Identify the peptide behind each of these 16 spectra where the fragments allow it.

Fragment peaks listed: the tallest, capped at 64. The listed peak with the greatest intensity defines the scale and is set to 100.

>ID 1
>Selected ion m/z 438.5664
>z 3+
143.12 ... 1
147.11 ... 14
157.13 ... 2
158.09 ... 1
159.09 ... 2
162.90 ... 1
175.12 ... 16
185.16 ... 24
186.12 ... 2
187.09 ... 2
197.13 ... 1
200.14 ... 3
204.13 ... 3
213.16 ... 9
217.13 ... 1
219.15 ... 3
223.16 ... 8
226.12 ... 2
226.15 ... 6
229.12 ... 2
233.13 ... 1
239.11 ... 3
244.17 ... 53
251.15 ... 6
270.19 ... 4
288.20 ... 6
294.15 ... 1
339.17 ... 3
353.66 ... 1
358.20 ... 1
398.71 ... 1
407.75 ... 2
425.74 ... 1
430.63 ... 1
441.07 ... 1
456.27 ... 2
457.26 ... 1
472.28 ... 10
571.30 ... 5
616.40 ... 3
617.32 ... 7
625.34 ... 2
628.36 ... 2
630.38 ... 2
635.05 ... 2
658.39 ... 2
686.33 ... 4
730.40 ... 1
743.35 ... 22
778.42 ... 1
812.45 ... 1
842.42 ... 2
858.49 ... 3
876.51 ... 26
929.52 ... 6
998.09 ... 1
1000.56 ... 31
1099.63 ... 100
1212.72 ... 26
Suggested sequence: RLWDDGVIDPK
Assignment confidence: 0.99
Could also be: none
Error: -0.1 ppm
Source protein: Probable methylcrotonoyl-CoA carboxylase beta chain, mitochondrial (mccc-2, P34385)
Residues: 570-580
Termini: one end was not made by the enzyme
Order not shown by the fragments: R1-L2, I8-D9
What each peak is:
147.11	y1
244.17	y2
472.28	y4
628.36	y6
270.19	b2
456.27	b3
571.30	b4
686.33	b5
743.35	b6
842.42	b7
226.15	y2-H2O
159.09	W immonium

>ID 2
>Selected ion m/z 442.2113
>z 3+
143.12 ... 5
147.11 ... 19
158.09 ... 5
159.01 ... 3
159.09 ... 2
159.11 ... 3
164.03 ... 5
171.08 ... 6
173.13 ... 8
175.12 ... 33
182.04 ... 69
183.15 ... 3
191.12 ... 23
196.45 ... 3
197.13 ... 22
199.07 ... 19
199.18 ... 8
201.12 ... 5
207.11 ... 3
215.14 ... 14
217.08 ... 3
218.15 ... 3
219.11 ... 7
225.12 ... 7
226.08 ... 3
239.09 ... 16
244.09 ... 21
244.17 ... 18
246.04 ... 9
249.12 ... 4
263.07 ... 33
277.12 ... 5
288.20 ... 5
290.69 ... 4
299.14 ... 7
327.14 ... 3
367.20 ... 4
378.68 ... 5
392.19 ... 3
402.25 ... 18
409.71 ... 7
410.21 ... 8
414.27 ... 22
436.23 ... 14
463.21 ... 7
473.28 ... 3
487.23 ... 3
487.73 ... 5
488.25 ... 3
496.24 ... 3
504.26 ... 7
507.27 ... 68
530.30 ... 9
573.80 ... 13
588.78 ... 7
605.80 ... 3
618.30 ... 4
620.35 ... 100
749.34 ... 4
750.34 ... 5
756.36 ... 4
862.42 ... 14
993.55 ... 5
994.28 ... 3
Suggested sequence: FADQLMNHGYK via the M+1 peak
Assignment confidence: 0.90
Could also be: none
Source protein: DNA mismatch repair protein (msh-6, Q9N3T8)
Residues: 313-323
Order not shown by the fragments: D3-Q4, N7-H8, G9-Y10
What each peak is:
147.11	y1
367.20	y3
618.30	y5
749.34	y6
862.42	y7
588.78	y10++
219.11	b2
487.23	y4-NH3
191.12	a2
750.34	y6 isotope

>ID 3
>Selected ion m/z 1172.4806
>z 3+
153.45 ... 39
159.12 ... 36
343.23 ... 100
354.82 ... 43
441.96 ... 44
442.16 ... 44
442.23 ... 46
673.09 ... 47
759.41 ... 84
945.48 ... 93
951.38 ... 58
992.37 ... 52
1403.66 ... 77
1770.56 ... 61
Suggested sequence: DGYRSENEDDEDDDDVIEEDDVWGVMEPVK via the M+1 peak
Assignment confidence: 0.60
Could also be: none
What each peak is:
343.23	y3
759.41	y7
945.48	y8
1403.66	y12
951.38	b8

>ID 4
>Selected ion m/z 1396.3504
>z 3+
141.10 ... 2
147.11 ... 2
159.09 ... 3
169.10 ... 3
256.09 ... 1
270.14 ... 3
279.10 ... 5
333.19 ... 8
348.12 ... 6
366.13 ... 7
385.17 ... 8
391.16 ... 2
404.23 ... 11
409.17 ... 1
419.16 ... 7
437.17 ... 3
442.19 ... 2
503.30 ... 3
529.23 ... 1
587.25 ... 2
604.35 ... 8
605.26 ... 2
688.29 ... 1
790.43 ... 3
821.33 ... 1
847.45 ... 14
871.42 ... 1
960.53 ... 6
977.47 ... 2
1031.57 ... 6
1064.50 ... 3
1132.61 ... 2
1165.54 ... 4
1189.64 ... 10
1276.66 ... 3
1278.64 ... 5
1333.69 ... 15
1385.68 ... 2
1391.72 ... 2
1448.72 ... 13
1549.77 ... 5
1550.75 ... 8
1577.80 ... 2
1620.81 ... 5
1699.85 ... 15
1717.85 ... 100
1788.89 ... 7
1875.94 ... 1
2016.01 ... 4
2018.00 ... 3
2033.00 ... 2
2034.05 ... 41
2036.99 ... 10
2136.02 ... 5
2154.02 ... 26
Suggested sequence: IFNSKAADANGDVKNC(cam)FALIQFADVTAMELAM(ox)TSLHQK via the M+1 peak
Assignment confidence: 0.25
Could also be: IFNSKAADANGDVKNC(cam)FALIQFADVTAM(ox)ELAMTSLHQK via the M+1 peak (0.25); IFNSKAADAN(deam)GDVKNC(cam)FALIQFADVTAM(ox)ELAMTSLHQK (0.05)
What each peak is, assuming the first:
147.11	y1
1577.80	y28++
847.45	b8
2036.99	b19

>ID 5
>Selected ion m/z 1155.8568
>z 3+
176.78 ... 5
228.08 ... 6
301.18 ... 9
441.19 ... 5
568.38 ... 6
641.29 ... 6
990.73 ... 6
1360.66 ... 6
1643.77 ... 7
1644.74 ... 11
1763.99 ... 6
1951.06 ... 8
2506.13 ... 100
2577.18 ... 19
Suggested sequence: EAAASASSAAAAPSSSSTSGTAPAAEDEKMEVDQPGK via the M+1 peak
Assignment confidence: 0.60
Could also be: none
What each peak is:
301.18	y3
1643.77	y15
2506.13	y25
2577.18	y26

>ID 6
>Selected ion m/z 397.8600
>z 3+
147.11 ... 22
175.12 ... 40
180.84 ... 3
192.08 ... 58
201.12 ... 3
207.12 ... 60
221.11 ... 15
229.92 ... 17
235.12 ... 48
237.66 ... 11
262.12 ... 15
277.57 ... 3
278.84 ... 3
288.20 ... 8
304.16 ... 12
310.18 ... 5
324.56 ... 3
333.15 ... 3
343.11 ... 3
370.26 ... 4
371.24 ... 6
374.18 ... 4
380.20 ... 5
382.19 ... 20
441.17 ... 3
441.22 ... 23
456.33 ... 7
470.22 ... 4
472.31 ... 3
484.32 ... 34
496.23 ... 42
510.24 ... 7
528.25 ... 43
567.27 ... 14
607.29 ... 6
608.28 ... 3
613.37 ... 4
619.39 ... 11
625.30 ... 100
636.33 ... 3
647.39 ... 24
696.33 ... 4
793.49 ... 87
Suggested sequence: (+26)-AHFNAPSHER
Assignment confidence: 0.90
Could also be: none
Error: +0.1 ppm
Source protein: Large ribosomal subunit protein uL24 (rpl-26, Q19869)
Residues: 17-26
Order not shown by the fragments: A1-H2
What each peak is:
175.12	y1
304.16	y2
441.22	y3
221.11	y3++
528.25	y4
625.30	y5
696.33	y6
235.12	b2
382.19	b3
496.23	b4
567.27	b5
510.24	y4-H2O
607.29	y5-H2O
608.28	y5-NH3
207.12	a2
262.12	internal FN
333.15	internal FNA

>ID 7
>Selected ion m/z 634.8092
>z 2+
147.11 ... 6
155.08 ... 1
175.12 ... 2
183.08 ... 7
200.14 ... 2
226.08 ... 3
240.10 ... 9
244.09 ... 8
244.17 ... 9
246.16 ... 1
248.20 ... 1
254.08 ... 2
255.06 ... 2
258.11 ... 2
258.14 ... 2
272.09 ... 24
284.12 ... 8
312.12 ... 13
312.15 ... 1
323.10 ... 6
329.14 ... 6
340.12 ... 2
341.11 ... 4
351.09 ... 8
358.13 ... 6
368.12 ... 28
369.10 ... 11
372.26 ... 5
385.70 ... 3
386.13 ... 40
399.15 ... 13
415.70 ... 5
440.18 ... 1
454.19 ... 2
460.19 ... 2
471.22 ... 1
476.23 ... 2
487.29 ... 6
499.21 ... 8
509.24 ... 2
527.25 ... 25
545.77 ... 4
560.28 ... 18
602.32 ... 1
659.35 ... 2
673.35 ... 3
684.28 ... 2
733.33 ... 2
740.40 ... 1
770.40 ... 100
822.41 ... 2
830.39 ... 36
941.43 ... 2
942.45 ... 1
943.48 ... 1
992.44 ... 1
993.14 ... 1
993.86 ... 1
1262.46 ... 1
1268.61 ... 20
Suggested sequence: (fo)-NENLPADDKPK
Assignment confidence: 0.75
Could also be: none
What each peak is:
147.11	y1
244.17	y2
372.26	y3
487.29	y4
602.32	y5
673.35	y6
770.40	y7
385.70	y7++
272.09	b2
386.13	b3
499.21	b4
254.08	b2-H2O
255.06	b2-NH3
368.12	b3-H2O
369.10	b3-NH3
244.09	a2
358.13	a3
1268.61	prec
284.12	internal PAD
399.15	internal PADD
527.25	internal PADDK

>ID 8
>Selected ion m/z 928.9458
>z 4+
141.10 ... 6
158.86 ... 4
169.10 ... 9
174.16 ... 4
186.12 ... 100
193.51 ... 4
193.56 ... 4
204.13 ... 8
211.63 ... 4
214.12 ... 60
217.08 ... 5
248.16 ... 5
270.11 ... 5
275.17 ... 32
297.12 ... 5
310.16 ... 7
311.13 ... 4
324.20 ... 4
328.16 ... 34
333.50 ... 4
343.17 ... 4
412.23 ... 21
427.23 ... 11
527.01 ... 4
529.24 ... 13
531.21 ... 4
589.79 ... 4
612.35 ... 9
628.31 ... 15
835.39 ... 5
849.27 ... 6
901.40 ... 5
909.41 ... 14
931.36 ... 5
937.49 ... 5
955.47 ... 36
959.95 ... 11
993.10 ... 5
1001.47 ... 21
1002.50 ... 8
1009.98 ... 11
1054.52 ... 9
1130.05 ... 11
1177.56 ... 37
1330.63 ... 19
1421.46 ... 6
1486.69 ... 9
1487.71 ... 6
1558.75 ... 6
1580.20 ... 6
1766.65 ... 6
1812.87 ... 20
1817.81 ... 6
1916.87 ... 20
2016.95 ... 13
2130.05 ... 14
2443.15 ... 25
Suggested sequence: NVNVKPGDMVSEGQELVVMEAMK(bio)M(ox)QNSLHAGK
Assignment confidence: 0.35
Could also be: none
What each peak is:
204.13	y2
275.17	y3
412.23	y4
612.35	y6
1001.47	y9
1486.69	y11
1817.81	y14
909.41	y14++
1916.87	y15
2443.15	y20
214.12	b2
328.16	b3
427.23	b4
955.47	b9
1054.52	b10
835.39	y13-NH3++
311.13	b3-NH3
186.12	a2
217.08	internal SE
270.11	internal PGD

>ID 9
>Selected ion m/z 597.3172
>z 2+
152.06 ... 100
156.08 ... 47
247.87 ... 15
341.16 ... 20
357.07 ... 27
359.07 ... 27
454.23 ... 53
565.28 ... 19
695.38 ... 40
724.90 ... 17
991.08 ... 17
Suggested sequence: LGDNVIQINAH
Assignment confidence: 0.90
Could also be: none
Error: -0.2 ppm
Source protein: Histone 24 (his-24, P10771)
Residues: 73-83
Termini: one end was not made by the enzyme
Order not shown by the fragments: L1-V5, I6-Q7, N9-A10
What each peak is:
156.08	y1
341.16	y3
454.23	y4
695.38	y6
565.28	y5-NH3

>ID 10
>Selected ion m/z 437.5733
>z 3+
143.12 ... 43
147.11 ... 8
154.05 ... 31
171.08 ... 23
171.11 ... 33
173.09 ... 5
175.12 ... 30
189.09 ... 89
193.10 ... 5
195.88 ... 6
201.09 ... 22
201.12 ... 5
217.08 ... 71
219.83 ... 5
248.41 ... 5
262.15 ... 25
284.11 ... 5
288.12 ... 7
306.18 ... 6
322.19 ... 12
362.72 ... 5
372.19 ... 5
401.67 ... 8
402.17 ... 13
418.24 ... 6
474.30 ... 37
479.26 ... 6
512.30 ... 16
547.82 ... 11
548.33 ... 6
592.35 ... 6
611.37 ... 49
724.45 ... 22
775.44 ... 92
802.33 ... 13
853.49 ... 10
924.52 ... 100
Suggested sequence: SEAVAELHSVLR
Assignment confidence: 0.99
Could also be: none
Error: -0.7 ppm
Source protein: 1-phosphatidylinositol-5-phosphate 4-kinase (ppk-2, Q9BL73)
Residues: 146-157
Termini: one end was not made by the enzyme
Order not shown by the fragments: S1-E2, S9-L11
What each peak is:
175.12	y1
474.30	y4
611.37	y5
306.18	y5++
724.45	y6
362.72	y6++
853.49	y7
924.52	y8
512.30	y9++
547.82	y10++
217.08	b2
288.12	b3
418.24	y7-H2O++
189.09	a2
143.12	internal AV-CO
171.11	internal AV
173.09	internal EA-CO
201.09	internal EA

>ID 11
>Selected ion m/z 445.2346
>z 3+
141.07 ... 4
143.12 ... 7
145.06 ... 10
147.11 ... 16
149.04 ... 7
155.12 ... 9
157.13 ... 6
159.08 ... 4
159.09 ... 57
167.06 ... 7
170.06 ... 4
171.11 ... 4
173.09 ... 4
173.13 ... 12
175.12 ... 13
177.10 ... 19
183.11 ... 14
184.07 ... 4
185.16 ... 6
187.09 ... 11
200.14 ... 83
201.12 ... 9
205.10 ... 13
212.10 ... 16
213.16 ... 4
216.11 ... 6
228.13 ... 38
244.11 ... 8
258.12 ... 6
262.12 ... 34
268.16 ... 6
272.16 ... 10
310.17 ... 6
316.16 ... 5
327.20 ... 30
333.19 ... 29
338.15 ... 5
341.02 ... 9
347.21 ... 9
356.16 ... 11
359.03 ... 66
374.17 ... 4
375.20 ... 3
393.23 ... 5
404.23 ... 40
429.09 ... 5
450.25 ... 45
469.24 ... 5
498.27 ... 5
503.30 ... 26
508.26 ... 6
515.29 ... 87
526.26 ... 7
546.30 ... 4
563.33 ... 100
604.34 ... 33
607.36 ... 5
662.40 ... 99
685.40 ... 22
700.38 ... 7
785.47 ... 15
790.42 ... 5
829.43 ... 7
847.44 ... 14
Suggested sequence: TR(cit)DIGRVQMEK
Assignment confidence: 0.35
Could also be: none
What each peak is:
147.11	y1
790.42	y6
847.44	y7
374.17	b3
700.38	b6
829.43	y7-H2O
356.16	b3-H2O
469.24	b4-H2O
526.26	b5-H2O

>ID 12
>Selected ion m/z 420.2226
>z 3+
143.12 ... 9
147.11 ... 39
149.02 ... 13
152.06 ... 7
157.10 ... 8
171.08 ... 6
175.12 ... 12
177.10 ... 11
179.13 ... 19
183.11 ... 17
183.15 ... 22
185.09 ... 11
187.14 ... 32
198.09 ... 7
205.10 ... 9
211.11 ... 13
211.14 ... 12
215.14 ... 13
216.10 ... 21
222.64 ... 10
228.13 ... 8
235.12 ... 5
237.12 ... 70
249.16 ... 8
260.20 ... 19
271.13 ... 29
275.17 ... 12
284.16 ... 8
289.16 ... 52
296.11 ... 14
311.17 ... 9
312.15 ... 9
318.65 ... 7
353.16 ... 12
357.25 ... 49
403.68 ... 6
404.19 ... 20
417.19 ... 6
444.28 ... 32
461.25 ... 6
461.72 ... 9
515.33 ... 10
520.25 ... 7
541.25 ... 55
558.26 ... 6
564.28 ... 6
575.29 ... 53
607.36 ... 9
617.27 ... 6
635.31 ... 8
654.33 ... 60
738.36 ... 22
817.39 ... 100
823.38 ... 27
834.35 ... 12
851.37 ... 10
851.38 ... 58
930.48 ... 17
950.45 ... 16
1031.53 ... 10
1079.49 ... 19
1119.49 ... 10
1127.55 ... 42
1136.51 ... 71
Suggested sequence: LNTLYLHN(deam)NR
Assignment confidence: 0.98
Could also be: none
Error: -0.5 ppm
Source protein: Probable U2 small nuclear ribonucleoprotein A' (mog-2, Q9BLB6)
Residues: 66-75
Order not shown by the fragments: L1-N2
What each peak is:
175.12	y1
289.16	y2
404.19	y3
541.25	y4
271.13	y4++
654.33	y5
817.39	y6
930.48	y7
1031.53	y8
228.13	b2
564.28	y9-H2O++
211.11	b2-NH3
311.17	b3-H2O
312.15	b3-NH3

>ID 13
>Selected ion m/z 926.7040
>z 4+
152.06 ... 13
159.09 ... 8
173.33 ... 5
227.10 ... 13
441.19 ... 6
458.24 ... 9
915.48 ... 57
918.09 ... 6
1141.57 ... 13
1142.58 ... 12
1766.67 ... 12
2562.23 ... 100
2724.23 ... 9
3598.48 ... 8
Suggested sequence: NLREQFGVDNFEYLRSLTSYEPEPDLLDGSAK via the M+1 peak
Assignment confidence: 0.55
Could also be: none
What each peak is:
915.48	y9
458.24	y9++
1141.57	y11
2562.23	b21
227.10	internal EP

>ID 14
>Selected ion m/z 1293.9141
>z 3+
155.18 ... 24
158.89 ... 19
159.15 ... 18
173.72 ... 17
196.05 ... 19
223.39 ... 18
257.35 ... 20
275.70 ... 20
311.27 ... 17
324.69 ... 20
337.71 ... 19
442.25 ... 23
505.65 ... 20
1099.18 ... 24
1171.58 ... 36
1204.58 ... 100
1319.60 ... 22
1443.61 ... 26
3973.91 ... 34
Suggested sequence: HVFNQLFGEVDIDDDVSPDMDAVDPDNTEAVTTEK via the M+2 peak
Assignment confidence: 0.60
Could also be: none
What each peak is:
324.69	y6++
1204.58	y11
1319.60	y12
1171.58	b10
1443.61	b26++

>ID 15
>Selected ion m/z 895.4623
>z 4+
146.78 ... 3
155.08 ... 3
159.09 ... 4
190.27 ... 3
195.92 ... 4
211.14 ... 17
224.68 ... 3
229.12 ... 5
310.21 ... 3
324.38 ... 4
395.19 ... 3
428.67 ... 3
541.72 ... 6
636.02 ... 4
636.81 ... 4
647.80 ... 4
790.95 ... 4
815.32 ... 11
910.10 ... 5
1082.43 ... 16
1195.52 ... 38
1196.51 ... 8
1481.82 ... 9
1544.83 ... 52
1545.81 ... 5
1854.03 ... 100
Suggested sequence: HTDEEGIDANIVETTVPLVPM(ox)LNFTPNRPTIK via the M+1 peak
Assignment confidence: 0.40
Could also be: HTDEEGIDANIVETTVPLVPMLNFTP(ox)NRPTIK via the M+1 peak (0.05); HTDEEGIDANIVETTVPLVP(ox)MLNFTPNRPTIK via the M+1 peak (0.05); HTDEEGIDANIVETTVPLVPMLNFTPNRP(ox)TIK via the M+1 peak (0.05)
What each peak is, assuming the first:
1544.83	y13
1854.03	y16
1082.43	b10
541.72	b10++
1195.52	b11
647.80	b12++
211.14	internal PL
229.12	internal ID
310.21	internal VPL

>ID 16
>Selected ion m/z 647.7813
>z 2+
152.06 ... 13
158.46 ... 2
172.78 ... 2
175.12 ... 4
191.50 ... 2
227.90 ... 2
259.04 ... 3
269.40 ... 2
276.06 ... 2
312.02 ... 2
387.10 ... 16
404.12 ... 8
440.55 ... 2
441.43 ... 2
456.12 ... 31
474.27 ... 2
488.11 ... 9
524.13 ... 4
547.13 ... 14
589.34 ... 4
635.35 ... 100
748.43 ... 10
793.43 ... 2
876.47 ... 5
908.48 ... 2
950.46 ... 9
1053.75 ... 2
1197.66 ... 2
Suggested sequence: C(pyrocam)DQC(cam)LPSYLR
Assignment confidence: 0.75
Could also be: none
What each peak is:
175.12	y1
635.35	y5
748.43	y6
908.48	y7
259.04	b2
387.10	b3
547.13	b4
404.12	internal DQC(cam)

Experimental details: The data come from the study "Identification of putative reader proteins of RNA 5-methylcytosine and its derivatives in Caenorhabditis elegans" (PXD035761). The sample material stems from Caenorhabditis elegans. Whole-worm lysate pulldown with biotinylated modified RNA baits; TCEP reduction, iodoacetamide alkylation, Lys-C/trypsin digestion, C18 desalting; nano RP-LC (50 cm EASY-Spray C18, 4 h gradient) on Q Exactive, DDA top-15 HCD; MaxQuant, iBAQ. Cleaved with trypsin. Spectra were acquired on Q Exactive. Multiply charged fragments may be listed at their singly charged m/z, since the data were charge-deconvoluted.